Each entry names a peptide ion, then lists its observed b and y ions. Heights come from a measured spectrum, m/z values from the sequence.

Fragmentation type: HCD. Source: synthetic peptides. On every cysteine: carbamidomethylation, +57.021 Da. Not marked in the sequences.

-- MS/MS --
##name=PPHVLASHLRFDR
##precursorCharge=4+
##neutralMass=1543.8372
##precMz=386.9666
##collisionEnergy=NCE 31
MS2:
166.589 <5> (b3^2),
175.119 <44> (y1),
195.113 <3> (b2),
216.124 <2> (b4^2),
272.666 <2> (b5^2),
281.824 <4> (y6^3),
290.146 <1> (y2),
310.835 <2> (y7^3),
332.172 <26> (b3),
334.514 <2> (y8^3),
353.703 <8> (y5^2),
372.209 <2> (y9^3),
422.233 <15> (y6^2),
431.240 <38> (b4),
437.214 <5> (y3),
450.918 <32> (y11^3),
465.749 <32> (y7^2),
483.269 <11> (y12^3),
501.267 <100> (y8^2),
544.324 <4> (b5),
557.809 <85> (y9^2),
607.344 <61> (y10^2),
615.361 <1> (b6),
675.873 <10> (y11^2)

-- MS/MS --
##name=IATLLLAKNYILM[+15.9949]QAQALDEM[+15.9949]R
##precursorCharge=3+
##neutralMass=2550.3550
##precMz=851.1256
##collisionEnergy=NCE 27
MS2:
175.119 <8> (y1),
185.128 <16> (b2),
286.176 <25> (b3),
322.154 <13> (y2),
399.260 <34> (b4),
439.705 <2> (y7^2),
451.197 <26> (y3),
469.805 <3> (b9^2),
512.344 <40> (b5),
539.253 <4> (y9^2),
551.337 <12> (b10^2),
566.224 <59> (y4),
607.879 <10> (b11^2),
612.771 <20> (y10^2),
625.428 <17> (b6),
664.421 <7> (b12^2),
669.313 <12> (y11^2),
679.308 <57> (y5),
696.465 <20> (b7),
737.939 <14> (b13^2),
750.345 <75> (y6),
801.968 <6> (b14^2),
837.487 <35> (b15^2),
878.404 <100> (y7),
901.516 <4> (b16^2),
928.456 <16> (y15^2),
937.034 <31> (b17^2),
938.603 <21> (b9),
949.441 <70> (y8),
963.974 <29> (y16^2),
1020.516 <28> (y17^2),
1077.058 <20> (y18^2),
1077.499 <57> (y9),
1101.667 <48> (b10),
1133.600 <8> (y19^2),
1184.124 <8> (y20^2),
1214.751 <57> (b11),
1219.643 <5> (y21^2),
1224.535 <29> (y10),
1327.835 <25> (b12),
1337.619 <20> (y11),
1474.870 <9> (b13),
1673.966 <4> (b15),
1727.809 <3> (y14)

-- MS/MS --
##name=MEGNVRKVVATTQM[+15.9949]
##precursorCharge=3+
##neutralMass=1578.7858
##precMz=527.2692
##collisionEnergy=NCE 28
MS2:
166.053 <100> (y1),
261.090 <20> (b2),
294.112 <8> (y2),
318.112 <2> (b3),
395.159 <3> (y3),
432.155 <1> (b4),
457.747 <5> (b8^2),
531.223 <2> (b5),
542.800 <5> (b10^2),
567.244 <1> (y5),
593.324 <7> (b11^2),
643.848 <16> (b12^2),
660.359 <20> (y12^2),
707.877 <35> (b13^2),
724.880 <19> (y13^2),
914.488 <2> (b8),
1013.556 <3> (b9),
1084.593 <2> (b10),
1286.688 <1> (b12)

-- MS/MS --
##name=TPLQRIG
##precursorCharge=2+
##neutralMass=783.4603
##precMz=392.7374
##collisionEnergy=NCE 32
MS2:
189.123 <2> (y2),
199.108 <7> (b2),
293.687 <1> (y5^2),
312.192 <2> (b3),
342.214 <41> (y6^2),
345.224 <8> (y3),
473.283 <70> (y4),
586.367 <100> (y5),
596.352 <3> (b5),
683.420 <29> (y6)

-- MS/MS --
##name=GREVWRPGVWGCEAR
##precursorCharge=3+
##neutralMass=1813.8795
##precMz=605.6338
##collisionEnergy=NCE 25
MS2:
175.119 <10> (y1),
214.130 <4> (b2),
246.156 <55> (y2),
343.172 <1> (b3),
389.669 <3> (y6^2),
392.714 <18> (b6^2),
442.241 <2> (b4),
516.240 <5> (y9^2),
519.286 <2> (b9^2),
592.251 <8> (y5),
594.291 <15> (y10^2),
612.325 <1> (b10^2),
628.320 <2> (b5),
687.330 <6> (y11^2),
720.851 <7> (b12^2),
736.864 <7> (y12^2),
778.330 <8> (y6),
785.373 <100> (b13^2),
801.386 <20> (y13^2),
820.891 <13> (b14^2),
877.398 <2> (y7),
1031.473 <9> (y9)

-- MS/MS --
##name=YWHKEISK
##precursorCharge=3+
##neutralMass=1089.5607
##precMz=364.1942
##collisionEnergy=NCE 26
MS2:
147.113 <19> (y1),
234.145 <30> (y2),
302.687 <7> (y5^2),
347.229 <15> (y3),
350.150 <5> (b2),
371.216 <100> (y6^2),
372.677 <4> (b5^2),
429.219 <5> (b6^2),
464.256 <72> (y7^2),
472.735 <3> (b7^2),
476.271 <21> (y4),
487.209 <8> (b3),
604.366 <37> (y5),
741.425 <21> (y6),
744.346 <4> (b5)

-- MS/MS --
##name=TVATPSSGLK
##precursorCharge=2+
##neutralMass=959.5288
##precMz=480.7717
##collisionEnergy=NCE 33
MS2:
147.113 <73> (y1),
201.123 <55> (b2),
260.197 <15> (y2),
272.160 <13> (b3),
294.671 <5> (y6^2),
317.218 <10> (y3),
404.250 <13> (y4),
491.282 <9> (y5),
588.335 <100> (y6),
760.420 <83> (y8)